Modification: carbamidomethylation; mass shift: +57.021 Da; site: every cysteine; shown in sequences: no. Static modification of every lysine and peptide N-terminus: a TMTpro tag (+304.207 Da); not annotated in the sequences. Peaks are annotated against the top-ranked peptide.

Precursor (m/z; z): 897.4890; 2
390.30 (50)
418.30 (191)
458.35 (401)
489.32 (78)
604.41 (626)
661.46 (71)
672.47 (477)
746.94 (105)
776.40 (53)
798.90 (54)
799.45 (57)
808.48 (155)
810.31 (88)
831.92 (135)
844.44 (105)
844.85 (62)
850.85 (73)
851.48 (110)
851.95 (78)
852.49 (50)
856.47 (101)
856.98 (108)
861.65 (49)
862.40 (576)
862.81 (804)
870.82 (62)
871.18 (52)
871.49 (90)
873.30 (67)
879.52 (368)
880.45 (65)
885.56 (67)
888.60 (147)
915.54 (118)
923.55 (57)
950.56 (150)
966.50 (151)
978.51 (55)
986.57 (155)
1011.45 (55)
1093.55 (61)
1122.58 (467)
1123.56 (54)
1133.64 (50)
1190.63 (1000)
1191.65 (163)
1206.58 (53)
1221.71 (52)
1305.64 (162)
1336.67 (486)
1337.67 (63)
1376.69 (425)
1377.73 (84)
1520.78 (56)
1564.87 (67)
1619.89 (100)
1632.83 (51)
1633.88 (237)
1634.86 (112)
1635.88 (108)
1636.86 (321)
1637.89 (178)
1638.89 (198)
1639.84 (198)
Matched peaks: 390.30 a1 | 418.30 b1 | 458.35 y4 | 489.32 b2 | 604.41 b3 | 661.46 b4 | 672.47 y6 | 808.48 b5 | 844.44 y8 | 851.48 a6 | 861.65 b6-H2O | 879.52 b6 | 880.45 b6 13C | 888.60 p-H2O++ | 915.54 y9 | 950.56 b7 | 986.57 y10 | 1122.58 b9 | 1123.56 b9 13C | 1133.64 y11 | 1190.63 y12 | 1191.65 y12 13C | 1221.71 b10 | 1305.64 y13 | 1336.67 b11 | 1337.67 b11 13C | 1376.69 y14 | 1377.73 y14 13C | 1520.78 b13 | 1619.89 b14
Hits:
1. LADGFAAGDVDALVR	firm, 99%
Chemical formula: C73[13C]7H129N19[15N]2O25
Calculated mass: 1792.9644 Da
Precursor error: -0.5 ppm
Cleavages seen: 12 of 14
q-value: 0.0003
Protein match: Copper homeostasis protein cutC homolog (KY5_3647c, A0A291QB36)

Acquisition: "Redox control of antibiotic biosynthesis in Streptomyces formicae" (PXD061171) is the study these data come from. Sample species: Streptomyces formicae. Recorded for this sample: material: whole-cell biomass; medium: SFM agar; time: 5 days growth. Proteins were cut into peptides with trypsin. Fragment spectra were generated by CID and measured on Orbitrap Eclipse. MS2 resolution: low (0.5 m/z tolerance).